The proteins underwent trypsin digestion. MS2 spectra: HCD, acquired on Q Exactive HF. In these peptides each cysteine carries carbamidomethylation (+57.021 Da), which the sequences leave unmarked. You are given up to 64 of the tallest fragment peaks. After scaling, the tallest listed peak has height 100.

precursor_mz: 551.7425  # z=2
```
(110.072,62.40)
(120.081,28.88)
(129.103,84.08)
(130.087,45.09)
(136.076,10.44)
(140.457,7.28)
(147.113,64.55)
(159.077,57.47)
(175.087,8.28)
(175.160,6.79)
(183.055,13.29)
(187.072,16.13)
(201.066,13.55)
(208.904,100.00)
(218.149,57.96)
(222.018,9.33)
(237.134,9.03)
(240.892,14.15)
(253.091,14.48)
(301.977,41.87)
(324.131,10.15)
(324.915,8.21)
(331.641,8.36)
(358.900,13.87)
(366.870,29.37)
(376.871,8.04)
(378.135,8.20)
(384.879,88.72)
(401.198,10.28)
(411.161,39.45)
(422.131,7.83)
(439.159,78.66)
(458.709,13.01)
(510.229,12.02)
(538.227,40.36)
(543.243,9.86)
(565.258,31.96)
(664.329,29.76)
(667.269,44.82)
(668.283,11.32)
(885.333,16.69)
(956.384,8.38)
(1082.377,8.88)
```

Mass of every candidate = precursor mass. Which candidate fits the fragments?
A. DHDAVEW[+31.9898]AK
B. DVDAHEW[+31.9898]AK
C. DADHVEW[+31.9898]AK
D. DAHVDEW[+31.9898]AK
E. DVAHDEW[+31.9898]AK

Option C, DADHVEW[+31.9898]AK.

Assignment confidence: 90%
Ions assigned:
ion	m/z
y1-H2O	129.103
b4	439.159
y1	147.113
H immonium	110.072
y2	218.149
a2	159.077
y1-NH3	130.087
b6	667.269
b5	538.227
a4	411.161
y4	565.258
y5	664.329
b7	885.333
b2	187.072
DH internal	253.091
y7²⁺	458.709
a5	510.229
y6²⁺	401.198
ADH internal	324.131
HV internal	237.134
b8	956.384